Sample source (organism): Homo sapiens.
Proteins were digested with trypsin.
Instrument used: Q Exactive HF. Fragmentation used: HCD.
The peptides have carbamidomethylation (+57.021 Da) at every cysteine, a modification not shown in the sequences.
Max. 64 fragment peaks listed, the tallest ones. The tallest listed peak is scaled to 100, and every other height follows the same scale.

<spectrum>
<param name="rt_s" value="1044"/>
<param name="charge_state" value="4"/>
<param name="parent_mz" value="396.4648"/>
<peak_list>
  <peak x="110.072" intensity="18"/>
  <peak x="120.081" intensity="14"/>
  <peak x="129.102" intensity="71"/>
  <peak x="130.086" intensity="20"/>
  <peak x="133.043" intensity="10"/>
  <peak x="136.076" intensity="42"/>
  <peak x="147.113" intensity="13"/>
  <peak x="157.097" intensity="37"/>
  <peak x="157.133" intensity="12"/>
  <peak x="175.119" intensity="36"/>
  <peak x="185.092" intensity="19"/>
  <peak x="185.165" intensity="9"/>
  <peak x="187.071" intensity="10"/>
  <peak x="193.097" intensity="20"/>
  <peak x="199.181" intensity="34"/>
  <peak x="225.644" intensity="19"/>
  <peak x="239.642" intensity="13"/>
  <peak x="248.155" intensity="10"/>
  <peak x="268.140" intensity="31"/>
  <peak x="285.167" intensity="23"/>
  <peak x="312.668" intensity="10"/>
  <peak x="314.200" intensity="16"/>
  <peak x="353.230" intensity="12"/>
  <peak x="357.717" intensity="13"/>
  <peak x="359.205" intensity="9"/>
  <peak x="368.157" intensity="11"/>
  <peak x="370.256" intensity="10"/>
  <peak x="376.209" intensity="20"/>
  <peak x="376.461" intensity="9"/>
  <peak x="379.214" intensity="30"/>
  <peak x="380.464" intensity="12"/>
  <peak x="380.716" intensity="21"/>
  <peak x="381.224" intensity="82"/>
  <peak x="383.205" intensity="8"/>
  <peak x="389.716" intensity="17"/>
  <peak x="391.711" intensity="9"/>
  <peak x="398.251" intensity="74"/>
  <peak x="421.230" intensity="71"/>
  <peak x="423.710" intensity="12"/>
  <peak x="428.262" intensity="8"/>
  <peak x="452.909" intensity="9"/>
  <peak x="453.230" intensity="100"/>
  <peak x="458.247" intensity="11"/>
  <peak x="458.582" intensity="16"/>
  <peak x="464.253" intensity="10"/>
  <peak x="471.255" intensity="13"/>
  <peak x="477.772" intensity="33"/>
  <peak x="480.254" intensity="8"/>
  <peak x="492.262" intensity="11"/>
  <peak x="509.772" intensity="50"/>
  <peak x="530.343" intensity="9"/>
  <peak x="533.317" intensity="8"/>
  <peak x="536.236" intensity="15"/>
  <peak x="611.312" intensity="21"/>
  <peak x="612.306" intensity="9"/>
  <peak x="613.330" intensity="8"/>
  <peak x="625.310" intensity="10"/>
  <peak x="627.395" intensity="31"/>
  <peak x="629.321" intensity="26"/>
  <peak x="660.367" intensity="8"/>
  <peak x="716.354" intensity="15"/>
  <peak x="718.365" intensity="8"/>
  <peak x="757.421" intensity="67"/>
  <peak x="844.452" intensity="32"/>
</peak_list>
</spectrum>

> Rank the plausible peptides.
* QRLPM[+15.9949]PSPERLDK | 0.99

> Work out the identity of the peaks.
{"129.102": "y1-H2O", "130.086": "y1-NH3", "147.113": "y1", "239.642": "b4-NH3(2+)", "248.155": "b4(2+)", "268.140": "b2-NH3", "285.167": "b2", "312.668": "b5-H2O(2+)", "370.256": "a3", "379.214": "y6(2+)", "380.464": "precursor-CH4SO(4+)", "380.716": "precursor-CH4SO(4+) M+1", "381.224": "b3-NH3", "383.205": "PER internal", "398.251": "b3", "471.255": "y8(2+)", "611.312": "PERLD internal", "625.310": "b5-NH3", "660.367": "y5", "757.421": "y6", "844.452": "y7"}